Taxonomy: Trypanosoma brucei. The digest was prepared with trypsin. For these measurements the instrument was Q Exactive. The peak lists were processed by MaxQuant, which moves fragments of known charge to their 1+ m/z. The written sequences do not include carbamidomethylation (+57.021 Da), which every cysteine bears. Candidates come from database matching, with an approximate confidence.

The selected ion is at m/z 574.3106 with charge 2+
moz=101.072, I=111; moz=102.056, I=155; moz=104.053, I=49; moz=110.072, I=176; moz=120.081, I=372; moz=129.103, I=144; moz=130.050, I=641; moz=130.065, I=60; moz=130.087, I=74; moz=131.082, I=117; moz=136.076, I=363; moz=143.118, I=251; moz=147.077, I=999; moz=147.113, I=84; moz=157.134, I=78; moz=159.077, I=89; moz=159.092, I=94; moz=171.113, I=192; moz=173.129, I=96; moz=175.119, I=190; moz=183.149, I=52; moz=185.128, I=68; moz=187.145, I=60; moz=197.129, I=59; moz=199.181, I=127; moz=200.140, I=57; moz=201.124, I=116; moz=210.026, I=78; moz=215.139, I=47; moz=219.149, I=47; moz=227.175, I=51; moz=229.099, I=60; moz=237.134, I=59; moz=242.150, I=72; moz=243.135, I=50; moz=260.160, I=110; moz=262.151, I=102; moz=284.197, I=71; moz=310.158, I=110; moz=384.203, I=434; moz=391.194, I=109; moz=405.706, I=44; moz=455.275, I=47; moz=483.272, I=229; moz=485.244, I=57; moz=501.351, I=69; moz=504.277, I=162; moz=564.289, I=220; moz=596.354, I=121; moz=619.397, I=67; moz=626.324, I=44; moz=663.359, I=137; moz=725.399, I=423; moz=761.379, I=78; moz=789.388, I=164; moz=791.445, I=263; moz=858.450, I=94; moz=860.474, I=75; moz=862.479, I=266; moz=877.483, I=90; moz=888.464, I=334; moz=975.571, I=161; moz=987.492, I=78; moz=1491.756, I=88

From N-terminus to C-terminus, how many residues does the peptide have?
It has 9 residues.

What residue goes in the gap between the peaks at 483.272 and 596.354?
A gap of 113.082 fits leucine or isoleucine (L/I), residue mass 113.084.

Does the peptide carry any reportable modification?
None to report.

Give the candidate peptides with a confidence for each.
{"VFHVLEYLQ": "very strong, 99%"}

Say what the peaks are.
147.077 y1; 130.050 y1-NH3; 384.203 b3; 725.399 b6; 120.081 imm. F; 136.076 imm. Y; 888.464 b7; 483.272 b4; 110.072 imm. H; 102.056 imm. E; 596.354 b5; 101.072 imm. Q; 260.160 y2; 242.150 y2-H2O; 237.134 internal-HV; 243.135 y2-NH3; 455.275 a4; 219.149 a2